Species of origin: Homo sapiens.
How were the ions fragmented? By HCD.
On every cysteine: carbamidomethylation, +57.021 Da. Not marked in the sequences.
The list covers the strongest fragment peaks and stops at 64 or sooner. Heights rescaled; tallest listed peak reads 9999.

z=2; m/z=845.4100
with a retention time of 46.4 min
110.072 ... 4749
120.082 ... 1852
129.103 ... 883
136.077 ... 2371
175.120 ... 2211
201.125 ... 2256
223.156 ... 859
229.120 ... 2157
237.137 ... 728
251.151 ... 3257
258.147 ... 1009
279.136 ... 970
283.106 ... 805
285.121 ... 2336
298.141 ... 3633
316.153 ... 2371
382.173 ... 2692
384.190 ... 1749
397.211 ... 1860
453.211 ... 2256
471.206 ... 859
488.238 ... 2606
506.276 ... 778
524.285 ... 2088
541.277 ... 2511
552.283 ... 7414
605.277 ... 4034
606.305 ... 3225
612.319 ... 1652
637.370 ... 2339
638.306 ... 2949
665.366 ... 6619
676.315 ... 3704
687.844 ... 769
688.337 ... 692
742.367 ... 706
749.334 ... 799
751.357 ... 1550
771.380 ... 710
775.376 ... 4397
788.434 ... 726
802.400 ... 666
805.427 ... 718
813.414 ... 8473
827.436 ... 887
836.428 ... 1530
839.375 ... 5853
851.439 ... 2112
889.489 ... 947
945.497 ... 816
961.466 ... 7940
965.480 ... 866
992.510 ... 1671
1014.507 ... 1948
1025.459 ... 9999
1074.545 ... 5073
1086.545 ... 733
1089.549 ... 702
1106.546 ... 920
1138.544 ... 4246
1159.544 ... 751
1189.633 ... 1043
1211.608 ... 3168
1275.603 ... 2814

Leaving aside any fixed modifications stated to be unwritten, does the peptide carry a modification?
Yes: oxidation on M12.

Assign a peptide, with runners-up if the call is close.
DLSVHLWYAGPM[Oxidation]ER
Chance of being right: 0.99

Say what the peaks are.
  110.072 immonium H
  136.077 immonium Y
  175.120 y1
  201.125 a2
  223.156 internal HL-CO
  229.120 b2
  237.137 internal VH
  251.151 internal HL
  298.141 b3-H2O
  316.153 b3
  397.211 b4-H2O
  524.285 a5
  541.277 y5-CH4SO
  552.283 b5
  605.277 y5
  606.305 y10-CH4SO++
  612.319 y6-CH4SO
  637.370 a6
  638.306 y10++
  665.366 b6
  676.315 y6
  687.844 y11++
  775.376 y7-CH4SO
  813.414 precursor-CH4SO++
  839.375 y7
  851.439 b7
  961.466 y8-CH4SO
  1014.507 b8
  1025.459 y8
  1074.545 y9-CH4SO
  1138.544 y9
  1211.608 y10-CH4SO
  1275.603 y10

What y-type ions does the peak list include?
y1, y5, y6, y7, y8, y9, y10 and y11.

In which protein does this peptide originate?
Proto-oncogene vav (VAV1, P15498), residues 665 to 678.